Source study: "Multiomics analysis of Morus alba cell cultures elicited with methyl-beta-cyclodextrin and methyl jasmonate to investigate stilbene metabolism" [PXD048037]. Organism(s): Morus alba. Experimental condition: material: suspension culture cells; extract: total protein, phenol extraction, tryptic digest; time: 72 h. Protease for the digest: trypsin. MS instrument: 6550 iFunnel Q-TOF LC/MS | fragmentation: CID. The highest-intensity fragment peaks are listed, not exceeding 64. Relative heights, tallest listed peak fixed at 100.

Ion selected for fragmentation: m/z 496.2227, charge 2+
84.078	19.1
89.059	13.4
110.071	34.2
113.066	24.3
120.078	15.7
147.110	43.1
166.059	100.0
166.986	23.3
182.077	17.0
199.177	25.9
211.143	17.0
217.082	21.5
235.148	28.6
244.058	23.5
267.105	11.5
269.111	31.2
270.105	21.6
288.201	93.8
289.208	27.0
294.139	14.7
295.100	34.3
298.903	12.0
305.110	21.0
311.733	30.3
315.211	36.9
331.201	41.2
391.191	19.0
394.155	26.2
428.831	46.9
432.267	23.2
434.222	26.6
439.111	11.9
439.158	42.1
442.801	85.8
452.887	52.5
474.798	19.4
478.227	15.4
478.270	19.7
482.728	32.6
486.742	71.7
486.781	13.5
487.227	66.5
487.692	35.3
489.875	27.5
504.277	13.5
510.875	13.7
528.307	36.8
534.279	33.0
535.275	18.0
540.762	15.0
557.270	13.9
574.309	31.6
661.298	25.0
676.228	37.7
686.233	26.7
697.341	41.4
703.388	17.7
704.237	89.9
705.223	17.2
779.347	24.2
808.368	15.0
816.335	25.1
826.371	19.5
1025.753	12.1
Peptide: [Formyl]-HEYMDLR
Confidence: favoured
Not ruled out: none close
Measured neutral mass: 990.431 Da
Ion assignments: 110.07 = imm. H; 166.06 = b(1); 267.11 = a(2); 288.20 = y(2); 295.10 = b(2); 534.28 = y(4); 686.23 = b(5)-18; 697.34 = y(5); 704.24 = b(5); 808.37 = y(6)-18; 826.37 = y(6)